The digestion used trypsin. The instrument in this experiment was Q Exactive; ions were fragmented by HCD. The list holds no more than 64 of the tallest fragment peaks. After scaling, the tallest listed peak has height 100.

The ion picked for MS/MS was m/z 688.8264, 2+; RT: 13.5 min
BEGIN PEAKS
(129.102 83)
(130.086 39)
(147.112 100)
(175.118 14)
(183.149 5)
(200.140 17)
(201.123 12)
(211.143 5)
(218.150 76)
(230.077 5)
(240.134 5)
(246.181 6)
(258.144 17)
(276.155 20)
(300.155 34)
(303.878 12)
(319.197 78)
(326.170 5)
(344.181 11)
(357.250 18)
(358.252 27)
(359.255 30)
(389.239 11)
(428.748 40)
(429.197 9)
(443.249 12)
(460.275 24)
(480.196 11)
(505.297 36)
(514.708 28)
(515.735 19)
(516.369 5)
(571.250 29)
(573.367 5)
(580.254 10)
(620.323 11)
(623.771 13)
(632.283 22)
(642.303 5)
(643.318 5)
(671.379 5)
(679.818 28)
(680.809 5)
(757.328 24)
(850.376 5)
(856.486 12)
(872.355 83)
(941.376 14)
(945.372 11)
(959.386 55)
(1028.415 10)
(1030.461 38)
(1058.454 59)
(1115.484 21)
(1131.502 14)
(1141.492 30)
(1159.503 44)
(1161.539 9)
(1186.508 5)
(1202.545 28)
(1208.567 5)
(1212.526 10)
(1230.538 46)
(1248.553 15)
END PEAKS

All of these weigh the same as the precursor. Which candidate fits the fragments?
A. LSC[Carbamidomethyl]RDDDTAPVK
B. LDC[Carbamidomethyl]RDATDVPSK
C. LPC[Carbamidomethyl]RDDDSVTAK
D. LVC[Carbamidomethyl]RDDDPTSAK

C; LPC[Carbamidomethyl]RDDDSVTAK.

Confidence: very high
Peak annotations: y1-H2O at 129.102, y1-NH3 at 130.086, y1 at 147.112, a2 at 183.149, y2-H2O at 200.140, y2-NH3 at 201.123, b2 at 211.143, y2 at 218.150, y3 at 319.197, b8(2+) at 480.196, y5 at 505.297, b10-H2O(2+) at 571.250, b10(2+) at 580.254, y6 at 620.323, y11-NH3(2+) at 623.771, y11(2+) at 632.283, b5 at 642.303, precursor-H2O(2+) at 679.818, b6 at 757.328, y8 at 850.376, b7 at 872.355, b8-H2O at 941.376, b8 at 959.386, a9 at 1030.461, b9 at 1058.454, a10 at 1131.502, b10-H2O at 1141.492, b10 at 1159.503, a11 at 1202.545, b11-H2O at 1212.526, b11 at 1230.538